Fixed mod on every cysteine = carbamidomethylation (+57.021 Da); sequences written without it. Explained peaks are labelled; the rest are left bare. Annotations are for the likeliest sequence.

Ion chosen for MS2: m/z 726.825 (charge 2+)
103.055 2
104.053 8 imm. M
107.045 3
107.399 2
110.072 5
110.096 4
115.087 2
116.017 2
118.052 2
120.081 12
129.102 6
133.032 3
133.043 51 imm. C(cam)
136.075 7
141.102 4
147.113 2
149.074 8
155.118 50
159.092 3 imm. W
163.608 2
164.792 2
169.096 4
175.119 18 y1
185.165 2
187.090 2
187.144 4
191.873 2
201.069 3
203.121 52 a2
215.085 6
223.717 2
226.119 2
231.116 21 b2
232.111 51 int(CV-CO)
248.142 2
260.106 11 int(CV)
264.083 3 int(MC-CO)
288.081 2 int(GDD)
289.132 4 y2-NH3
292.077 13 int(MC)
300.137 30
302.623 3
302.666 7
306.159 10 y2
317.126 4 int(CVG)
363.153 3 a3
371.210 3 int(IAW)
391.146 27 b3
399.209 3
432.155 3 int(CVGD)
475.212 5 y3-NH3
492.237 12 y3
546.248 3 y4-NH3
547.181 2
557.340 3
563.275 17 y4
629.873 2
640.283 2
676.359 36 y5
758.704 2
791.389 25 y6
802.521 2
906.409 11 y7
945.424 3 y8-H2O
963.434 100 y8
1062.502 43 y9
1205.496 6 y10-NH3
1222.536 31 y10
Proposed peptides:
#1 VMCVGDDIAWMR [99%]
Modified residues: only the fixed ones
Formula: C61H97N17O18S3
Calculated mass: 1451.6360 Da
Explained intensity: 74%
Bonds covered: 10 of 11
Measured neutral mass: 1451.635 Da

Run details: The material is from Echinococcus multilocularis. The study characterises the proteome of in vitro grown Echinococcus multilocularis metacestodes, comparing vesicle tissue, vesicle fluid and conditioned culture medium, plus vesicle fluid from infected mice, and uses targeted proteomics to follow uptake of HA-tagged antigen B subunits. The proteins underwent trypsin digestion. The spectra were recorded with HCD fragmentation.